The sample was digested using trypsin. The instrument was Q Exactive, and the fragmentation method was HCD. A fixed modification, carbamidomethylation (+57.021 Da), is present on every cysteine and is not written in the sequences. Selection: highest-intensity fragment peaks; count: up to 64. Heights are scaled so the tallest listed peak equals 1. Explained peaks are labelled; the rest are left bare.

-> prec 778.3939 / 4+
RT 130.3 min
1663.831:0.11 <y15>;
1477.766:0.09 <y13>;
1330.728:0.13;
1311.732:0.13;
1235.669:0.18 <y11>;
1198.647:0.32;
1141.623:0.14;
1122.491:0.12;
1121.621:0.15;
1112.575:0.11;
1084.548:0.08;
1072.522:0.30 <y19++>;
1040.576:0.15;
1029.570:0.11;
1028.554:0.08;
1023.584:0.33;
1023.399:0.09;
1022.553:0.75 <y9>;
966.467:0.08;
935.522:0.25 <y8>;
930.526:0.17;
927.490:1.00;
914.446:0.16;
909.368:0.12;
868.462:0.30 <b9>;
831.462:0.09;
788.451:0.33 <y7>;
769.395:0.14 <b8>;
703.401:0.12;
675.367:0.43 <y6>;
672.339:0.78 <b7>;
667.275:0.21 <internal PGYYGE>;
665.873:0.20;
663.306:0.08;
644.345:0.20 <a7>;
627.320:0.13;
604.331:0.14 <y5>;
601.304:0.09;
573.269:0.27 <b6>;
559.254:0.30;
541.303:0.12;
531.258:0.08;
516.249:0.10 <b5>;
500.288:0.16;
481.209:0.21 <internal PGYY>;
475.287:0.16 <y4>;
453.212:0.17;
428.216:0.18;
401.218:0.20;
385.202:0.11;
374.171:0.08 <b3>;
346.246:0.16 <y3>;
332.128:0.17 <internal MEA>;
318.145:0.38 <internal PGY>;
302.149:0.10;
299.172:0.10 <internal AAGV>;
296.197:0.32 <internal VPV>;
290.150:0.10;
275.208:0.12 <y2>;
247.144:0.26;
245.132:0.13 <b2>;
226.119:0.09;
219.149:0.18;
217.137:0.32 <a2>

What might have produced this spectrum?
IMEAAGVPVVPGYYGENQNVSFLAEEAKK 0.99

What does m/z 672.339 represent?
m/z: 672.339 | Ion: b7 | Description: the first 7 residues (IMEAAGV), charge 1+

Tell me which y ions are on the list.
y2, y3, y4, y5, y6, y7, y8, y9, y11, y13, y15 and y19.

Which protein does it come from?
Methylcrotonoyl-coa carboxylase biotinylated subunitprotein-like protein (LtaPh_3136200, A0A640KPA4, Leishmania tarentolae), residues 178 to 206.

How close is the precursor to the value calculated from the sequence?
By calculation the m/z is 778.3930, which means an error of +1.1 ppm.